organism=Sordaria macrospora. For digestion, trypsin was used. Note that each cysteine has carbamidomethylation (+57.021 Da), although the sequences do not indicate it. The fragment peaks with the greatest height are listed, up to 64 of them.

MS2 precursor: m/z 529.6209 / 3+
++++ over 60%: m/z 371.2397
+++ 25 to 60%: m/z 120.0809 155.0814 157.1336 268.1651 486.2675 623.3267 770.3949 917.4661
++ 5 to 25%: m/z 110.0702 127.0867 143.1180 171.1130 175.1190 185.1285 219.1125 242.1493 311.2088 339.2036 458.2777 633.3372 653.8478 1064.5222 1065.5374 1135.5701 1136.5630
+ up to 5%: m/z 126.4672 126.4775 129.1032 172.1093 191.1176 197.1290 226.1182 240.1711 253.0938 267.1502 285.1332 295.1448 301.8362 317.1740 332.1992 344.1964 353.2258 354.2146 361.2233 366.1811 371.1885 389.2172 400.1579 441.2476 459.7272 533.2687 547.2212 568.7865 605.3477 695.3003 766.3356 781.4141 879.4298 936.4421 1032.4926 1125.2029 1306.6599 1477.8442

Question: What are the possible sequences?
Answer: ALPGLAFFFHDPVR
Assignment confidence: firm

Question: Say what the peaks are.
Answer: immonium H at 110.07 | immonium F at 120.08 | internal-PG-CO at 127.09 | internal-GL-CO at 143.12 | internal-PG at 155.08 | a2 at 157.13 | internal-GL at 171.11 | y1 at 175.12 | b2 at 185.13 | internal-AF-CO at 191.12 | internal-PV at 197.13 | internal-AF at 219.11 | internal-GLA at 242.15 | internal-HD at 253.09 | internal-FF-CO at 267.15 | internal-LPG at 268.17 | internal-FH at 285.13 | internal-FF at 295.14 | a4 at 311.21 | internal-LAF at 332.20 | b4 at 339.20 | y3-NH3 at 354.21 | internal-AFF at 366.18 | y3 at 371.24 | internal-GLAF at 389.22 | y4 at 486.27 | y5 at 623.33 | internal-PGLAFF at 633.34 | y6 at 770.39 | y7 at 917.47 | y8 at 1064.52 | y9 at 1135.57

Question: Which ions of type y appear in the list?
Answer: y1, y3, y4, y5, y6, y7, y8 and y9.

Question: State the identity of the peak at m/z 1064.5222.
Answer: The identity of the m/z 1064.5222 peak is y8: the last 8 residues (FFFHDPVR), charge 1+.